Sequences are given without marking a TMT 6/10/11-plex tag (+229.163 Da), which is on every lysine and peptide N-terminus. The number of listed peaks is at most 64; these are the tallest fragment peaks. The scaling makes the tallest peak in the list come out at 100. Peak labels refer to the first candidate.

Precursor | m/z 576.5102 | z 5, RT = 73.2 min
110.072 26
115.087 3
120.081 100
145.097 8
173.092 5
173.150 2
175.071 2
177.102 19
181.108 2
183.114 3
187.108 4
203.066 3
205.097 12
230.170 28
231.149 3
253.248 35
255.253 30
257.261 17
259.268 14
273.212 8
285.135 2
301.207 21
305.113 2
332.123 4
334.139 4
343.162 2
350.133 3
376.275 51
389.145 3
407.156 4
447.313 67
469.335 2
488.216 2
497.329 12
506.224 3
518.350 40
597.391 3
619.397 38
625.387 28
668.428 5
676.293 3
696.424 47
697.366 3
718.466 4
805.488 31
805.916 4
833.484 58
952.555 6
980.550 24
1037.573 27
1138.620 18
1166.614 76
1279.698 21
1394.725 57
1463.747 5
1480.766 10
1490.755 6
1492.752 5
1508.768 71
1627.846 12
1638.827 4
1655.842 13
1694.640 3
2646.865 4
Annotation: {"imm(H)": 110.07, "imm(F)": 120.08, "internal TA-CO": 145.10, "internal TA": 173.09, "internal SD-CO": 175.07, "internal FG-CO": 177.10, "internal SD": 203.07, "internal FG": 205.10, "intact tag": 230.17, "a1": 273.21, "internal HF": 285.14, "b1": 301.21, "internal FSD-H2O": 332.12, "internal FGE": 334.14, "internal LDN": 343.16, "internal FSD": 350.13, "y1": 376.28, "internal GFSD": 407.16, "y2": 447.31, "a3": 469.34, "b3": 497.33, "y3": 518.35, "a4": 597.39, "y4": 619.40, "b4": 625.39, "a5": 668.43, "b5": 696.42, "y5": 718.47, "a6": 805.49, "b6": 833.48, "a7": 952.56, "b7": 980.55, "b8": 1037.57, "a9": 1138.62, "b9": 1166.61, "b10": 1279.70, "b11": 1394.73, "a12": 1480.77, "b12-H2O": 1490.76, "b12": 1508.77, "a13": 1627.85, "b13": 1655.84}
ID: APVQAHFGELDNFVGFSDVTAAK
Probability correct: 0.85
Runners-up: APVQAHFGELDNFVGFDSVTAAK (confidence 0.15)
Mods: only the fixed ones
Backbone bonds with an ion: 17 of 22
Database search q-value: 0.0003
Precursor neutral mass: 2877.515 Da

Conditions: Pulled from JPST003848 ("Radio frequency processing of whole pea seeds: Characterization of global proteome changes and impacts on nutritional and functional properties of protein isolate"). The sample originates from Lathyrus oleraceus subsp. oleraceus. Sample conditions: material: seed protein isolate. For digestion, trypsin was used. Mass spectrometer used: Q Exactive.